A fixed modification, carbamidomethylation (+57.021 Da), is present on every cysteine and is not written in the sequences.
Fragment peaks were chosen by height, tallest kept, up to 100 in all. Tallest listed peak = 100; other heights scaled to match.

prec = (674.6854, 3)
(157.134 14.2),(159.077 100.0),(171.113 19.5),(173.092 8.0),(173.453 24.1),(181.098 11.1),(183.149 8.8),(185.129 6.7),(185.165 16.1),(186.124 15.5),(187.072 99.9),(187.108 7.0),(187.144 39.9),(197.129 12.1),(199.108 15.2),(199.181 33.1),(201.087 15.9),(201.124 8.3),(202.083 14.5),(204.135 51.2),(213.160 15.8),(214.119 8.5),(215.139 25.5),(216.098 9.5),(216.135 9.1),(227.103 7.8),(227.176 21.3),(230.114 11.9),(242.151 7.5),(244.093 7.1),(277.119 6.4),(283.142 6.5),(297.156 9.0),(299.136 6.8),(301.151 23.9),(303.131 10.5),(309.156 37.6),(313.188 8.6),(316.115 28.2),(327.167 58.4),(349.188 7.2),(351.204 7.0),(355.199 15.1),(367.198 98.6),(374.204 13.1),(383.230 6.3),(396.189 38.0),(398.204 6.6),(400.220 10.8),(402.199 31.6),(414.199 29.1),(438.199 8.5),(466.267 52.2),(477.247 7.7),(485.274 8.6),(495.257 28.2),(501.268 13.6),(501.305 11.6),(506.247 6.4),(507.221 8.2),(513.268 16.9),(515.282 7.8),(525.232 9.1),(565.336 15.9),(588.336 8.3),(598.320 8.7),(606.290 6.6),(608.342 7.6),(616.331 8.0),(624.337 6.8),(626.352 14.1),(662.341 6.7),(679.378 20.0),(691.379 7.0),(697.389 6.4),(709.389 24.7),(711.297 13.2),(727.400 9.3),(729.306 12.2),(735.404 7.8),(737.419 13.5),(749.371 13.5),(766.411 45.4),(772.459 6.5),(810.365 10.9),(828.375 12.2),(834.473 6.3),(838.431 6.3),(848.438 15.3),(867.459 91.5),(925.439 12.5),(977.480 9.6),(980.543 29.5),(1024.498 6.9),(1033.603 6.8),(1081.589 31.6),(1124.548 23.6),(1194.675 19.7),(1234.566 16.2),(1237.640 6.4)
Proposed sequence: DAEPTQSVLTITSNVVYGK
Assignment confidence: almost certain, 99%
Modifications: none
Error: +1.3 ppm
Explained intensity: 67%
Bonds covered: 13 of 18
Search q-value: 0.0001
Protein's organism: Fusobacterium nucleatum
Measured neutral mass: 2021.034 Da
Residues whose order the peaks leave open: D1-A2, P4-S7, G18-K19
Peaks accounted for:
204.135,y2+
367.198,y3+
466.267,y4+
565.336,y5+
679.378,y6+
766.411,y7+
867.459,y8+
980.543,y9+
1081.589,y10+
1194.675,y11+
187.072,b2+
316.115,b3+
729.306,b7+
828.375,b8+
186.124,y2-H2O+
187.108,y2-NH3+
349.188,y3-H2O+
711.297,b7-H2O+
810.365,b8-H2O+
1024.498,b10-H2O+
159.077,a2+
171.113,int PT-CO
173.092,int AE-CO
181.098,int PT-H2O
185.165,int VL-CO
187.144,int LT-CO
197.129,int LT-H2O
199.108,int PT
201.087,int AE
202.083,int SN
213.160,int VL
214.119,int NV
215.139,int LT
216.098,int QS
227.103,int EP
230.114,int TQ
283.142,int SNV-H2O
301.151,int SNV
303.131,int TSN
309.156,int PTQ-H2O
313.188,int NVV
327.167,int PTQ
400.220,int SNVV
402.199,int TSNV
414.199,int PTQS
513.268,int PTQSV
626.352,int PTQSVL

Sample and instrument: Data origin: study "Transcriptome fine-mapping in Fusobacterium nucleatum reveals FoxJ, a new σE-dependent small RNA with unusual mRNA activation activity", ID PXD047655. The sample was prepared from Fusobacterium nucleatum subsp. nucleatum ATCC 23726. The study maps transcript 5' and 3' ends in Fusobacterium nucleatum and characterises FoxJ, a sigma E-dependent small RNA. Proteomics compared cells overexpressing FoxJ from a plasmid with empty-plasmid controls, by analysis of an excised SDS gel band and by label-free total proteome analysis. Sample details: strain: ATCC 23726; material: cells; genome: NZ_CP028109.1. Protease for the digest: trypsin. The peptide ions were fragmented by HCD; the mass spectrometer was Orbitrap Fusion.